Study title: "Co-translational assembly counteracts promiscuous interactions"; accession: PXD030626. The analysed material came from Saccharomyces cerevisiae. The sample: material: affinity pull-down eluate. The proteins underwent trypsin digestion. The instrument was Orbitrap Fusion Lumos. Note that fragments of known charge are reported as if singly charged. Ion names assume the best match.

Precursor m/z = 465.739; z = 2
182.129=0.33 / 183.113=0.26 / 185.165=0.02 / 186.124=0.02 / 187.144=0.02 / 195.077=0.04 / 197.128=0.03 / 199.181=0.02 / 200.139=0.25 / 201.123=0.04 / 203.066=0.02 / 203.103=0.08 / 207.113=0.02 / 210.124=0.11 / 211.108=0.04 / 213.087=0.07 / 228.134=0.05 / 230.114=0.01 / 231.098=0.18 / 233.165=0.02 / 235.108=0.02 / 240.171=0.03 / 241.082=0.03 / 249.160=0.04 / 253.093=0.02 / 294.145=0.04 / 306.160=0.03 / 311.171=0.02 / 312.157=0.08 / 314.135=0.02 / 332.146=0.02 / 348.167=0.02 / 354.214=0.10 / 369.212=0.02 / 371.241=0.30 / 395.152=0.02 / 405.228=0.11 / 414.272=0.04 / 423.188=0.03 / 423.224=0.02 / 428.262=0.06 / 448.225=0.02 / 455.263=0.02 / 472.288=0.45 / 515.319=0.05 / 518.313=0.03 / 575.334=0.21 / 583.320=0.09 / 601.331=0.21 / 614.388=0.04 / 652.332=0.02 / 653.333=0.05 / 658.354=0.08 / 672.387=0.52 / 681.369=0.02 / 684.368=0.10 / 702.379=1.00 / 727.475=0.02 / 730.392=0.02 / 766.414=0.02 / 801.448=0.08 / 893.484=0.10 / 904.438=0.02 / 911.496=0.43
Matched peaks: 306.160 -> y2; 405.228 -> y3; 518.313 -> y4; 575.334 -> y5; 672.387 -> y6; 241.082 -> b2-H2O; 231.098 -> a2
Hits:
#1 EEPGIVMR (99%)
Matched intensity: 18%
Cleavages seen: 5 of 7
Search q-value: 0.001
From protein: Transcription initiation factor TFIID subunit 4 (TAF4, P50105)
Protein positions: 355-362
Observed mass: 929.463 Da
Order not fixed by the main ion series: M7-R8